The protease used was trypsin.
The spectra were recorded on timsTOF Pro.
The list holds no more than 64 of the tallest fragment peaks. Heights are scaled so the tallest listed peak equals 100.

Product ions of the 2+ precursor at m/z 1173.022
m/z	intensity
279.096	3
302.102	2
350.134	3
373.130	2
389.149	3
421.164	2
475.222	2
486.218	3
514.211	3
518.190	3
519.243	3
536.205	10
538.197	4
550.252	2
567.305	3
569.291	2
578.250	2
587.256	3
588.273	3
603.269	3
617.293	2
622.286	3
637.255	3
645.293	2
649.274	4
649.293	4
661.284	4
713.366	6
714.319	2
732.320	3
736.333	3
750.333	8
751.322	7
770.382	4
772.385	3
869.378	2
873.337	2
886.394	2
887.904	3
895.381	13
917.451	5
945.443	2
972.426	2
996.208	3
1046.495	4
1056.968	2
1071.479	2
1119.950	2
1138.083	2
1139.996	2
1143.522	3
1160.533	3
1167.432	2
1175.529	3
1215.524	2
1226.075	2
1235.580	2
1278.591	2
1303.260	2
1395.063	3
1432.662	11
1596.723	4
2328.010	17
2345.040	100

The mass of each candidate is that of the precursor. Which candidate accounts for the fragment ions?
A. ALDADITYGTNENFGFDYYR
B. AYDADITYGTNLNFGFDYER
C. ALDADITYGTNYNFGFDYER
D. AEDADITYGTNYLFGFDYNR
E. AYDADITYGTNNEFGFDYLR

Result: E, AYDADITYGTNNEFGFDYLR.

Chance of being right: 0.99
What each peak is:
713.366,y5
770.382,y6
917.451,y7
1046.495,y8
1160.533,y9
1432.662,y12
350.134,b3
421.164,b4
536.205,b5
649.274,b6
750.333,b7
1071.479,b10
1143.522,y9-NH3
518.190,b5-H2O
732.320,b7-H2O
895.381,b8-H2O
2345.040,prec